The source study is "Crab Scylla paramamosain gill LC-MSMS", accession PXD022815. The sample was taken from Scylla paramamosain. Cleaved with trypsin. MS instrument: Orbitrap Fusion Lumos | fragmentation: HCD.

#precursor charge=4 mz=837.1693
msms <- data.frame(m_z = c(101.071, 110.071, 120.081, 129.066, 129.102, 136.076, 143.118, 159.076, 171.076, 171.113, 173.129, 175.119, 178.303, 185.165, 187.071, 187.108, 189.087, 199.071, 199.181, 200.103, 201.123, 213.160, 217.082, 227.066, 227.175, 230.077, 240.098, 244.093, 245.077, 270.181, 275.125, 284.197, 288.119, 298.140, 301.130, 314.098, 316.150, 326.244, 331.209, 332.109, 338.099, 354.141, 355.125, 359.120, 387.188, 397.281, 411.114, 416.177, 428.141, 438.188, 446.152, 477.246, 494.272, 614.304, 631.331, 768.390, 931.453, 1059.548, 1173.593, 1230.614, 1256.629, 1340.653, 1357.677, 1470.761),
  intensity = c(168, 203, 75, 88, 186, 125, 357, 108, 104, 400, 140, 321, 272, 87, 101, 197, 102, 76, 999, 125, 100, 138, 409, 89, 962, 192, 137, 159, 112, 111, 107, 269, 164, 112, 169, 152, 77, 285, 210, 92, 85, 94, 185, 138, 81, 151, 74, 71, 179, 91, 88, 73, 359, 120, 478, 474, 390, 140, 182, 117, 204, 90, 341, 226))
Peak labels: 175.12: y1 +R, 331.21: y3 +GV, 494.27: y4 +Y, 631.33: y5 +H, 768.39: y6 +H, 931.45: y7 +Y, 1059.55: y8 +K, 1173.59: y9 +N, 227.18: b2 +LL, 326.24: b3 +V, 397.28: b4 +A, 477.25: y4-NH3, 614.30: y5-NH3, 1256.63: y10-CH4SO, 1357.68: y11-CH4SO, 1470.76: y12-CH4SO, 199.18: a2, 143.12: internal VA-CO, 159.08: internal DA-CO, 171.11: internal VA, 173.13: internal VT-CO, 185.17: internal LV-CO, 187.07: internal DA, 189.09: internal TD-CO, 199.07: internal TD-H2O, 200.10: internal AQ, 201.12: internal VT, 213.16: internal LV, 217.08: internal TD, 227.07: internal DE-H2O, 230.08: internal ND, 244.09: internal QD, 245.08: internal DE, 270.18: internal VAV, 275.13: internal HH, 284.20: internal LVA, 288.12: internal TDA, 298.14: internal VTD-H2O, 301.13: internal YH, 314.10: internal DES-H2O, 316.15: internal VTD, 332.11: internal DES, 359.12: internal NDE, 387.19: internal AVTD, 416.18: internal TDAQ, 438.19: internal YHH, 446.15: internal NDES, 101.07: Imm-Q, 110.07: Imm-H, 136.08: Imm-Y
Match: LLVAVTDAQQDVNDESIITM[Oxidation]NKYHHYGVR
P(correct): 90%
Not ruled out: n/a
PTMs: oxidation on M20 | Molecular formula: C145H229N41O48S | Calculated mass: 3344.6459 Da | Bond coverage: 11 of 28 | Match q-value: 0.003 | Measured neutral mass: 3344.648 Da